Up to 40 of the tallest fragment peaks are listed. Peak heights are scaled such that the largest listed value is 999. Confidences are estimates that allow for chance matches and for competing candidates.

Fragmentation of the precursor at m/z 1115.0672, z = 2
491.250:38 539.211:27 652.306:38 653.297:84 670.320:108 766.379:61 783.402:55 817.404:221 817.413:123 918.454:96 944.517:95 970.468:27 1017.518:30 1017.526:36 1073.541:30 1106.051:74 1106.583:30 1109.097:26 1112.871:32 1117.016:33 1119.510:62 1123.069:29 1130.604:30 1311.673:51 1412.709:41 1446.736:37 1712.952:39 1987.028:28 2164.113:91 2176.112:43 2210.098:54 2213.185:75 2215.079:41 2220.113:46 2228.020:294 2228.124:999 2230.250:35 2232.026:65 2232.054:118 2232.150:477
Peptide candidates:
1. ENAQNIIGMQLVTPQTSAEGK | 0.90
Elemental formula: C93H157N27O34S; Calculated mass: 2228.1107 Da; Precursor error: +4.1 ppm; Matched intensity: 25%; Backbone bonds with an ion: 7 of 20; From protein: Succinate--CoA ligase [ADP-forming] subunit beta (sucC, A0A3M7L5H1); Taxon: Chryseobacterium nematophagum; Precursor neutral mass: 2228.120 Da; Residues the ladder does not order: E1-I6, G8-Q10, P14-T16, S17-K21
Fragment annotation: 491.250 = y5 | 539.211 = b5-H2O | 652.306 = b6-H2O | 653.297 = b6-NH3 | 670.320 = b6 | 766.379 = b7-NH3 | 783.402 = b7 | 817.404 = y8 | 918.454 = y9 | 1017.518 = y10 | 1106.051 = prec-H2O^2 | 1130.604 = y11 | 1311.673 = b12 | 1412.709 = b13 | 1446.736 = y14

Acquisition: The sample material stems from Chryseobacterium nematophagum. Sample details: material: culture supernatant (secreted proteins); genotype: wild type; time: overnight culture; extract: TCA precipitation. Protease: trypsin. Measured on timsTOF HT.